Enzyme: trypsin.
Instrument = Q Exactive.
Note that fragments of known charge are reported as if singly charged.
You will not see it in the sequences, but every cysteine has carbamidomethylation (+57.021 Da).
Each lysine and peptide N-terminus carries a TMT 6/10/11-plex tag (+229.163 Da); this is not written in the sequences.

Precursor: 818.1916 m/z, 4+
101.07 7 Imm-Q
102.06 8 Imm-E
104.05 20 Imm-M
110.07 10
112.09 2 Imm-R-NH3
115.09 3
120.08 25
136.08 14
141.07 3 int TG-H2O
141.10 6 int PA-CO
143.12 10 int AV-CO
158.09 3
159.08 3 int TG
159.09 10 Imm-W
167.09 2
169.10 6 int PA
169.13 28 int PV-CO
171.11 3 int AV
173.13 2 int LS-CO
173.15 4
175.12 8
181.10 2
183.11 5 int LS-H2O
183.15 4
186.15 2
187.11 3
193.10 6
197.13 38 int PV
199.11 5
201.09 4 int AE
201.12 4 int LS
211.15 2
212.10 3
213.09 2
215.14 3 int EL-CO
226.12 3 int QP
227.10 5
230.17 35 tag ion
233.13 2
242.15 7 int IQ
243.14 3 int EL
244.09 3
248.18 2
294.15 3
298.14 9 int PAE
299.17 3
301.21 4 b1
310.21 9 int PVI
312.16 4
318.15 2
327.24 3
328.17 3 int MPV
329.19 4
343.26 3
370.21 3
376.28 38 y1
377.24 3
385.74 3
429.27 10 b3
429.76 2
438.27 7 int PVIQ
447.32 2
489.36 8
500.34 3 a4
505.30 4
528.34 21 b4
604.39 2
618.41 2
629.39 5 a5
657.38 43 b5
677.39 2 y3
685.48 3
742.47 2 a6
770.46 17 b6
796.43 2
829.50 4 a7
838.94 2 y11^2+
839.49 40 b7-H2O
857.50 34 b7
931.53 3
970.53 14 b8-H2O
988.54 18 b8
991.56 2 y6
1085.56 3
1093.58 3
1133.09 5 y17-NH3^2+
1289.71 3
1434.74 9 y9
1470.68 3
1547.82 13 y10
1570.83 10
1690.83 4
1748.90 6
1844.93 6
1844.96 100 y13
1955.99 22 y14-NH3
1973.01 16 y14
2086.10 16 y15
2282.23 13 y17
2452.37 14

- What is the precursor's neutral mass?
  Taking the proton mass 1.00728 off the m/z and then multiplying by 4 gives 3268.737 Da.

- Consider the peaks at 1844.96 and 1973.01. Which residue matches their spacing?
  The residue matching the gap of 128.05 is glutamine (Q), residue mass 128.06.

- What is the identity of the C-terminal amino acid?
  It is lysine (K).

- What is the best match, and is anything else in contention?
  AGAVELSMPVIQPAELWQETGRWDK
Chance of being right: 0.99

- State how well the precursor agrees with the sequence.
  theoretical_mz=818.1903; error=+1.6 ppm.

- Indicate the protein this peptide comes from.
  Proline--tRNA ligase (proS, Q0K6Q0), residues 64 to 88.